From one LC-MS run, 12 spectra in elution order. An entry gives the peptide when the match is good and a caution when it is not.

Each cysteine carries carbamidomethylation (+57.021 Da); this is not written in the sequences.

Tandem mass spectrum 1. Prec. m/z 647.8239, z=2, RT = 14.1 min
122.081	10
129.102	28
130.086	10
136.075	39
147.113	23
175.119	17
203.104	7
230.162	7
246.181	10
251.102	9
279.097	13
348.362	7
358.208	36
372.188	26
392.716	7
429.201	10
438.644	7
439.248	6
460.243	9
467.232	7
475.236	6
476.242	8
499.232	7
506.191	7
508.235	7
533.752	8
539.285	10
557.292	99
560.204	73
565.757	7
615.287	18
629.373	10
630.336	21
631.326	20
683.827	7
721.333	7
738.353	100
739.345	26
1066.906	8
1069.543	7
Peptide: NPARPSDPPSEK - 0.90
Modifications: none
Observed mass: 1293.633 Da
Assignments: y(1)-H2O (129.102); y(1)-NH3 (130.086); y(1) (147.113); b(4) (439.248); y(4) (460.243); y(10)-NH3^2 (533.752); y(5)-H2O (539.285); y(5) (557.292); b(11)-H2O^2 (565.757); b(7)-NH3 (721.333); b(7) (738.353)

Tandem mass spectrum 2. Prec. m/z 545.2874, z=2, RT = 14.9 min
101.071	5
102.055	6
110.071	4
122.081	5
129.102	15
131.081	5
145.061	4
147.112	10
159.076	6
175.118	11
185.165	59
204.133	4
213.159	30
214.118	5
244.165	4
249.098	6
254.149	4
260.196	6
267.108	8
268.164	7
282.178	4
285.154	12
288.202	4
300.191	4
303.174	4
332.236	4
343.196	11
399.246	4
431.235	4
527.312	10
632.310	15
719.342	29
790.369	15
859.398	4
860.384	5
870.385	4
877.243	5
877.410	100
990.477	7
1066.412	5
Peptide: VLSASSNQGAR - 0.99
Modifications: none
Observed mass: 1088.560 Da
Assignments: imm(Q) (101.071); int(SA-CO) (131.081); int(SA) (159.076); y(1) (175.118); a(2) (185.165); b(2) (213.159); b(3)-H2O (282.178); b(3) (300.191); y(3) (303.174); y(4) (431.235); y(6) (632.310); y(7) (719.342); y(9)-H2O (859.398); y(9)-NH3 (860.384); y(9) (877.410)

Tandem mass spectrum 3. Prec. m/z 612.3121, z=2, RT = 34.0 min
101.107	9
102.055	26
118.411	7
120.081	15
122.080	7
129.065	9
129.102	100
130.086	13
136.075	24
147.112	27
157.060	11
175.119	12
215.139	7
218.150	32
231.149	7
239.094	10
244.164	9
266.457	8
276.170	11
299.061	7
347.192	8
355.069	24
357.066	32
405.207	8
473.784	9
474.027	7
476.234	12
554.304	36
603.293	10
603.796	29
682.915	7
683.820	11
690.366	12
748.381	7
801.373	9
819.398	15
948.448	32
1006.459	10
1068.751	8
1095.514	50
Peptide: KFEETIEEAK - 0.99
Modifications: none
Observed mass: 1222.610 Da
Assignments: a(1) (101.107); imm(E) (102.055); imm(F) (120.081); y(1)-H2O (129.102); y(1)-NH3 (130.086); y(1) (147.112); int(TI) (215.139); y(2) (218.150); b(2) (276.170); y(3) (347.192); b(3) (405.207); y(4) (476.234); precursor-NH3^2 (603.796); y(6) (690.366); b(6) (748.381); y(7) (819.398); y(8) (948.448); b(8) (1006.459); y(9) (1095.514)

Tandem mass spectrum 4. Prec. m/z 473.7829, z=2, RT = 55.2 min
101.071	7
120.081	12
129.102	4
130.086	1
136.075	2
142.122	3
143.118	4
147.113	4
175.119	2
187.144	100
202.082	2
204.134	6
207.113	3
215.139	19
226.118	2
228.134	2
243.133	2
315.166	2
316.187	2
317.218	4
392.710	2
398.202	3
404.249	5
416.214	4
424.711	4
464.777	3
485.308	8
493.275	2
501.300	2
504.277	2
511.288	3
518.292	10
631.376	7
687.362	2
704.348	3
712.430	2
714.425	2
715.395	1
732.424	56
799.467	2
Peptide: TITLNSLGK - 0.99
Modifications: none
Observed mass: 945.551 Da
Assignments: y(1)-H2O (129.102); y(1)-NH3 (130.086); y(1) (147.113); a(2) (187.144); int(NS) (202.082); y(2) (204.134); b(2) (215.139); int(LN) (228.134); int(LNS) (315.166); b(3) (316.187); y(3) (317.218); y(4) (404.249); int(TLNS) (416.214); precursor-H2O^2 (464.777); y(5) (518.292); y(6) (631.376); y(7)-NH3 (715.395); y(7) (732.424)

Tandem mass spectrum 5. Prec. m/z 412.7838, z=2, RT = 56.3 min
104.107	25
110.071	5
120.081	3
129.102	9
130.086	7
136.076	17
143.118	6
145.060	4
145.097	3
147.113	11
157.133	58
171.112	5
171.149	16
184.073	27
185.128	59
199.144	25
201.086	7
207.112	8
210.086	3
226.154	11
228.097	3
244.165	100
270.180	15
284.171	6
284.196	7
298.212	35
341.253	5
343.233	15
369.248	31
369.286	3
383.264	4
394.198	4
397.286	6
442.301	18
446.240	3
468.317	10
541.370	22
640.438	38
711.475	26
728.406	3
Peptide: IAVVVVPK - 0.99
Modifications: none
Observed mass: 823.553 Da
Assignments: y(1)-H2O (129.102); y(1)-NH3 (130.086); int(AV-CO) (143.118); y(1) (147.113); a(2) (157.133); int(AV) (171.112); int(VV-CO) (171.149); b(2) (185.128); int(VV) (199.144); y(2)-H2O (226.154); y(2) (244.165); int(AVV) (270.180); b(3) (284.196); int(VVV) (298.212); y(3) (343.233); int(AVVV) (369.248); b(4) (383.264); y(4) (442.301); y(5) (541.370); y(6) (640.438); y(7) (711.475)

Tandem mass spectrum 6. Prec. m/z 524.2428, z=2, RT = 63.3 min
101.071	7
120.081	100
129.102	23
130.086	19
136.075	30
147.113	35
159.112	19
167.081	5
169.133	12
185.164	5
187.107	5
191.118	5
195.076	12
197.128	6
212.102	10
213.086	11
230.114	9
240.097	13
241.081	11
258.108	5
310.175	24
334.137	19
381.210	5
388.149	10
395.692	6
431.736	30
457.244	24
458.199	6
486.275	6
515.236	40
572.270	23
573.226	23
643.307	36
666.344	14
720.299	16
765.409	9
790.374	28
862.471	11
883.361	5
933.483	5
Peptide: QEFADFYK - 0.99
Modifications: none
Observed mass: 1046.471 Da
Assignments: a(1) (101.071); imm(F) (120.081); y(1)-H2O (129.102); y(1)-NH3 (130.086); imm(Y) (136.075); y(1) (147.113); a(2) (230.114); b(2)-H2O (240.097); b(2)-NH3 (241.081); b(2) (258.108); y(2) (310.175); int(FAD) (334.137); b(3)-NH3 (388.149); y(6)^2 (395.692); y(3) (457.244); b(4)-H2O (458.199); precursor-H2O^2 (515.236); y(4) (572.270); b(5)-H2O (573.226); y(5) (643.307); b(6)-H2O (720.299); y(6) (790.374); b(7)-H2O (883.361)
Looks chimeric with: SVPVDAVFSK (2+), giving b(2) (187.107); y(3) (381.210); y(6) (666.344); y(7) (765.409); y(8) (862.471)

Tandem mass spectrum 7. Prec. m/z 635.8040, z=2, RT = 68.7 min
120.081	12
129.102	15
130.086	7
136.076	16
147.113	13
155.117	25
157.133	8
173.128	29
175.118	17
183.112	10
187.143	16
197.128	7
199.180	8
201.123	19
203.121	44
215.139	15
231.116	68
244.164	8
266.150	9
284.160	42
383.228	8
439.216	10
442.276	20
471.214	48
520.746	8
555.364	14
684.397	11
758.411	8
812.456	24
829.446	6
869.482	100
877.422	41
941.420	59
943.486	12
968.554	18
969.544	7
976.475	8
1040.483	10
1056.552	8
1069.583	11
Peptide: VMVPEM(ox)MYVR - 0.50; alternatively VMVPEMM(ox)YVR - 0.40
Observed mass: 1269.593 Da
Assignments, assuming the first: imm(Y) (136.076); y(1) (175.118); a(2) (203.121); b(2) (231.116); y(7)-CH4SO^2 (439.216); y(7)^2 (471.214); y(8)^2 (520.746); y(7)-CH4SO (877.422); y(7) (941.420); y(8) (1040.483)

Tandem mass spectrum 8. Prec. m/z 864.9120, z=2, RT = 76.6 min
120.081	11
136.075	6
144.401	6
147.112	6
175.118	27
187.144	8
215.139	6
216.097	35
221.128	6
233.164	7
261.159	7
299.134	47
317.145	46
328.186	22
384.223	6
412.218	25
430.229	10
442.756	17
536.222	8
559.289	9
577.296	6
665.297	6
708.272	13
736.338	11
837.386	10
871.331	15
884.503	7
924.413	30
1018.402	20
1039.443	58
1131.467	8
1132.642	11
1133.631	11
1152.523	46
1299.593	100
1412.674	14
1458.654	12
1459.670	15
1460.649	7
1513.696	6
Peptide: TNTIFIDSTANNFDR - 0.99
Modifications: none
Observed mass: 1727.809 Da
Assignments: imm(F) (120.081); y(1) (175.118); int(TI-CO) (187.144); int(TI) (215.139); b(2) (216.097); int(IF-CO) (233.164); int(IF) (261.159); b(3)-H2O (299.134); b(3) (317.145); b(4)-H2O (412.218); b(4) (430.229); b(5)-H2O (559.289); b(5) (577.296); y(5) (665.297); y(6) (736.338); y(7) (837.386); y(8) (924.413); y(9) (1039.443); y(10) (1152.523); y(11) (1299.593); y(12) (1412.674)

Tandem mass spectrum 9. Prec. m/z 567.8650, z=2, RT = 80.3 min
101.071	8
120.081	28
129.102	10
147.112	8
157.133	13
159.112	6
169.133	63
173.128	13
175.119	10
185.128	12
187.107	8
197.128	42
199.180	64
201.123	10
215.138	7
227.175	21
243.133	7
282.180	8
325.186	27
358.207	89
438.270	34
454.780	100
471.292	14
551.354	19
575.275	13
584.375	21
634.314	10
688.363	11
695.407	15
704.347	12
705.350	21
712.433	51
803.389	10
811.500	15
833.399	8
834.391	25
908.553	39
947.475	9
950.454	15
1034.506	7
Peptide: IIPVQLIPGGK - 0.99
Modifications: none
Observed mass: 1133.715 Da
Assignments: imm(Q) (101.071); y(1)-H2O (129.102); y(1) (147.112); int(PV-CO) (169.133); y(2)-NH3 (187.107); int(PV) (197.128); a(2) (199.180); b(2) (227.175); int(PVQ) (325.186); y(4) (358.207); int(IPVQ) (438.270); y(9)^2 (454.780); y(5) (471.292); b(5) (551.354); y(6) (584.375); y(7)-NH3 (695.407); y(7) (712.433); y(8) (811.500); y(9) (908.553)

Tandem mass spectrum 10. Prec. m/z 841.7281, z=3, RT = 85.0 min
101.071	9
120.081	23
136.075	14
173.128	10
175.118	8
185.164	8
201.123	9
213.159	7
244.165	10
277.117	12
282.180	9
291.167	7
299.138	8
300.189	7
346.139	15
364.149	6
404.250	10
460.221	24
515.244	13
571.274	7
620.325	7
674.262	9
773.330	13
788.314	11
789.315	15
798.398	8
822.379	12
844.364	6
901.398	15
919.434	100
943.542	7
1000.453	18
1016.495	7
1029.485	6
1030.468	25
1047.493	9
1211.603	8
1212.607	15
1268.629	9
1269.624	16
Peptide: SDPSTGEVAGVFESIQPSDTDLGSK - 0.90
Modifications: none
Observed mass: 2522.162 Da
Assignments: imm(Q) (101.071); imm(F) (120.081); int(SI-CO) (173.128); int(SI) (201.123); int(FE) (277.117); y(3) (291.167); int(FES-H2O) (346.139); int(FES) (364.149); y(4) (404.250); y(9)^2 (460.221); y(10)-H2O^2 (515.244); int(PSTGEV) (571.274); y(6) (620.325); b(7) (674.262); b(8) (773.330); y(8) (822.379); b(9) (844.364); y(9) (919.434); b(11) (1000.453); y(10)-H2O (1029.485); y(10)-NH3 (1030.468); y(10) (1047.493)

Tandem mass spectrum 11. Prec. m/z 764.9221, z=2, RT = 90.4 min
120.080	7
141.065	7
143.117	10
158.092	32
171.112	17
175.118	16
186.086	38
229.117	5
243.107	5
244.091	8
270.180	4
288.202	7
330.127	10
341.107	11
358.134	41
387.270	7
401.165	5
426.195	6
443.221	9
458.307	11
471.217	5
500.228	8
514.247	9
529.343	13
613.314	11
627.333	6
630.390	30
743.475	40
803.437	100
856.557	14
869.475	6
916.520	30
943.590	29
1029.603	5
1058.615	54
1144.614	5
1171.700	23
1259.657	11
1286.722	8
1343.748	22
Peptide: NAGDIDSLLTAAVIR - 0.99
Modifications: none
Observed mass: 1527.830 Da
Assignments: a(2) (158.092); y(1) (175.118); b(2) (186.086); int(DI) (229.117); b(3) (243.107); int(AGD) (244.091); y(2) (288.202); b(4)-NH3 (341.107); b(4) (358.134); y(3) (387.270); int(GDID) (401.165); a(5) (443.221); y(4) (458.307); b(5) (471.217); y(5) (529.343); y(6) (630.390); y(7) (743.475); y(8) (856.557); y(9) (943.590); y(10) (1058.615); y(11) (1171.700); y(12) (1286.722); y(13) (1343.748)
Looks chimeric with: AVVDDILPPSFLSR (2+), giving b(2) (171.112); b(3) (270.180); b(6) (613.314); y(7) (803.437); y(8) (916.520); y(9) (1029.603); y(11) (1259.657)

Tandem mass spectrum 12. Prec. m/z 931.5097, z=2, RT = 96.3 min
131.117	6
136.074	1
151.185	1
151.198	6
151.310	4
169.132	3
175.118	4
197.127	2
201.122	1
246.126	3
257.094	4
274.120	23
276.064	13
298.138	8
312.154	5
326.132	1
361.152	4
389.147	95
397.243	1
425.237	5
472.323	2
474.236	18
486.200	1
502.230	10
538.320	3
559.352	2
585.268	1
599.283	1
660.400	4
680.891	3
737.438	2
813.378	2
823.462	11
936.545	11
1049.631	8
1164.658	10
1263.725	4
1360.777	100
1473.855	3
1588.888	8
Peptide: ICDIPVDIIYTSALIR - 0.99
Modifications: only the fixed ones
Observed mass: 1861.005 Da
Assignments: imm(Y) (136.074); int(PV-CO) (169.132); y(1) (175.118); int(PV) (197.127); a(2) (246.126); b(2) (274.120); int(CD) (276.064); int(PVD) (312.154); a(3) (361.152); b(3) (389.147); int(DIPV) (425.237); y(4) (472.323); a(4) (474.236); int(CDIP) (486.200); b(4) (502.230); int(PVDII) (538.320); y(5) (559.352); b(5) (599.283); y(6) (660.400); y(12)^2 (680.891); y(13)^2 (737.438); b(7) (813.378); y(7) (823.462); y(8) (936.545); y(9) (1049.631); y(10) (1164.658); y(11) (1263.725); y(12) (1360.777); y(13) (1473.855); y(14) (1588.888)

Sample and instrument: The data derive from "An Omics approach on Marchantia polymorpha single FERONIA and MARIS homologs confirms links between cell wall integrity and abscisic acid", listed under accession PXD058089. Sample organism: Marchantia polymorpha. Sample details: run type: fraction series; material: thallus with rhizoids; pooled conditions: Tak-1, Tak-2, Mpfer-1, Mpmri-1; extract: strong cation exchange fractionation; fraction: SCX fraction 6. Proteins were proteolysed with trypsin. Fragmentation was carried out by HCD, with Q Exactive Plus as the instrument.